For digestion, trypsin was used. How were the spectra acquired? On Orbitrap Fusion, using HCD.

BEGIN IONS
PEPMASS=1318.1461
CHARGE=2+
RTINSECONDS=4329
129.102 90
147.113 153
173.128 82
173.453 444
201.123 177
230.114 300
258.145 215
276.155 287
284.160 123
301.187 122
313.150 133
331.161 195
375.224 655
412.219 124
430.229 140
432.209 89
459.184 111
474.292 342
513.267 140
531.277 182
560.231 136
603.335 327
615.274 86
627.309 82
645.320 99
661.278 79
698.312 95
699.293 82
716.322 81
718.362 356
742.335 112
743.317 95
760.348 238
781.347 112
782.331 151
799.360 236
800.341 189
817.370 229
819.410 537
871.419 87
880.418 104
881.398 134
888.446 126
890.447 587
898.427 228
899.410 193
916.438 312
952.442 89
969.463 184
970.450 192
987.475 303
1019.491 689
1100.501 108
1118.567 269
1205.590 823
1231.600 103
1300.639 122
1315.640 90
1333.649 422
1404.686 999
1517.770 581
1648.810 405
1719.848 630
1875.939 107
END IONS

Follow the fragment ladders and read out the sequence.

Precursor (2+) at m/z 1318.1461: neutral mass 2634.278 Da.

y-ion ladder, read starting at the C-terminus, from H2O plus a proton (19.018):
y1 147.113: +128.095 = K
y2 276.155: +129.042 = E
y3 375.224: +99.069 = V
y4 474.292: +99.068 = V
y5 603.335: +129.043 = E
y6 718.362: +115.027 = D
y7 819.410: +101.048 = T
y8 890.447: +71.037 = A
y9 1019.491: +129.044 = E
y10 1118.567: +99.076 = V
y11 1205.590: +87.023 = S
y12 1333.649: +128.059 = Q
y13 1404.686: +71.037 = A
y14 1517.770: +113.084 = L/I
y15 1648.810: +131.040 = M
y16 1719.848: +71.038 = A
y 1875.939: +156.091 = a gap that could be R, or G + V
MH+ exceeds the last y ion by 759.35, corresponding to a stretch of undetermined residues

Here is the b series, read from the N-terminus and starting from a proton (1.007):
b2 201.123: +200.116 = a gap that could be L/I + S, or T + V
b4 430.229: +229.106 = a gap that could be Q + T
b5 531.277: +101.048 = T
b6 645.320: +114.043 = N
b7 760.348: +115.028 = D
b8 817.370: +57.022 = G
b9 916.438: +99.068 = V
b10 987.475: +71.037 = A
b12 1231.600: +244.125 = a gap that could be F + P, or L/I + M

Sequence with mass gaps: <gap 200.116><gap 229.106>TNDGVAMLAQSVEATDEVVEK. Leu and Ile weigh the same, so both are written L.

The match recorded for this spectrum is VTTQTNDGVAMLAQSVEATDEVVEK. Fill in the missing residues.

200.116 = VT (calculated 200.116)
229.106 = TQ (calculated 229.106)
Its calculated mass is 2634.269 Da, and the precursor gives 2634.278.

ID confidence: 0.99
Peak labels:
mz,ion
147.113,y1
276.155,y2
375.224,y3
474.292,y4
603.335,y5
718.362,y6
819.410,y7
890.447,y8
1019.491,y9
1118.567,y10
1205.590,y11
1333.649,y12
1404.686,y13
1517.770,y14
1648.810,y15
1719.848,y16
1875.939,y18
201.123,b2
430.229,b4
531.277,b5
645.320,b6
760.348,b7
817.370,b8
916.438,b9
987.475,b10
1231.600,b12
129.102,y1-H2O
258.145,y2-H2O
1315.640,y12-H2O
284.160,b3-H2O
412.219,b4-H2O
513.267,b5-H2O
627.309,b6-H2O
742.335,b7-H2O
743.317,b7-NH3
799.360,b8-H2O
800.341,b8-NH3
898.427,b9-H2O
899.410,b9-NH3
969.463,b10-H2O
970.450,b10-NH3
1100.501,b11-H2O
173.128,a2
888.446,a9
230.114,internal-TQ
313.150,internal-TTQ-H2O
331.161,internal-TTQ
432.209,internal-TTQT
459.184,internal-QTND